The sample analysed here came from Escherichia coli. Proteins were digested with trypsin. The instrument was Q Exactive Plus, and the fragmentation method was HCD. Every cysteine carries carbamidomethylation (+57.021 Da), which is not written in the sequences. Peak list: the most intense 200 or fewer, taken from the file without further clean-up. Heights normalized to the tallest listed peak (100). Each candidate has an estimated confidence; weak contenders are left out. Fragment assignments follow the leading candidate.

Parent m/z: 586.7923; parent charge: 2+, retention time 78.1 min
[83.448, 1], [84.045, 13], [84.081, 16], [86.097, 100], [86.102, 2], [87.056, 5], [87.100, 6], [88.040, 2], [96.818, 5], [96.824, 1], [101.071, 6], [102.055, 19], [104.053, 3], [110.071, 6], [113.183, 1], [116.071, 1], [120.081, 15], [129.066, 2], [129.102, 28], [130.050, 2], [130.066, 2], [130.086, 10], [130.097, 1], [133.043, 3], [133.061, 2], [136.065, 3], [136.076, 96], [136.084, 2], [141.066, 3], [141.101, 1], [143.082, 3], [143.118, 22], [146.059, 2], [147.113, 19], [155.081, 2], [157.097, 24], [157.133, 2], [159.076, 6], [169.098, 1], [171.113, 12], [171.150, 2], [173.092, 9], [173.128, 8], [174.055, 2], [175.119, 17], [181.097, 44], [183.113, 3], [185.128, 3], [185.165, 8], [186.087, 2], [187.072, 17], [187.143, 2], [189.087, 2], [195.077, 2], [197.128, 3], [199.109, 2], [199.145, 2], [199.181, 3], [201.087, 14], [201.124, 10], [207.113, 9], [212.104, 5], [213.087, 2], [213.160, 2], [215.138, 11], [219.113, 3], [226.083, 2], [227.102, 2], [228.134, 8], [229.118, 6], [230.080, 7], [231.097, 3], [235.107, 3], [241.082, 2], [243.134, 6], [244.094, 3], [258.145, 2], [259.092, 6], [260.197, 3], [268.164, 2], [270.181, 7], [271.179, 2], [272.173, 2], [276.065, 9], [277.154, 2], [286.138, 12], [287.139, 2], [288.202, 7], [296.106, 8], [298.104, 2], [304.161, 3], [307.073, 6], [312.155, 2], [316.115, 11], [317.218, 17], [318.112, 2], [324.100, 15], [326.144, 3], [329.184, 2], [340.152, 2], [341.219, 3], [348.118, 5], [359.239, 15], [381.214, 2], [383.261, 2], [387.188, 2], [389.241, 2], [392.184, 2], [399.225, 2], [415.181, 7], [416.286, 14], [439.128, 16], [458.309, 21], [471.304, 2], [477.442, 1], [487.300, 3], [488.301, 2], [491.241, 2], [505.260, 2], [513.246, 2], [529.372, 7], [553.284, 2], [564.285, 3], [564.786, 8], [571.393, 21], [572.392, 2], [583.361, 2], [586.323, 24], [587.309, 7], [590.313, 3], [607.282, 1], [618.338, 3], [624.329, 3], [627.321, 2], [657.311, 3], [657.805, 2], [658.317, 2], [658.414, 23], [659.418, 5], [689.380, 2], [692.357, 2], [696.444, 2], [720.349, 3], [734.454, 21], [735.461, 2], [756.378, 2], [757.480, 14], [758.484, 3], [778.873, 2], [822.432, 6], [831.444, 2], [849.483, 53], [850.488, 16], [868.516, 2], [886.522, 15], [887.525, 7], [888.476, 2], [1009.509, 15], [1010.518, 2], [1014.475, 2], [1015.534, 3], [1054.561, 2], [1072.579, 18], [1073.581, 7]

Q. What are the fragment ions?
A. 175.119 -> y1, 288.202 -> y2, 359.239 -> y3, 458.309 -> y4, 571.393 -> y5, 734.454 -> y6, 849.483 -> y7, 1009.509 -> y8, 505.260 -> y8²⁺, 324.100 -> b2, 439.128 -> b3, 271.179 -> y2-NH3, 296.106 -> a2, 392.184 -> DYL internal, 86.097 -> immonium L/I, 88.040 -> immonium D, 133.043 -> immonium C(cam), 136.076 -> immonium Y, 87.100 -> immonium L/I 13C, 572.392 -> y5 13C, 735.461 -> y6 13C, 850.488 -> y7 13C, 1010.518 -> y8 13C

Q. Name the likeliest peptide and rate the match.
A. YCDYLVALR, probability 99%

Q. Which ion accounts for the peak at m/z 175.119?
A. The signal at m/z 175.119 corresponds to y1, namely the last residue (R), charge 1+.

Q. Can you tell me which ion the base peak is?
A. What appears at m/z 86.097 is immonium L/I, namely the immonium ion of leucine or isoleucine.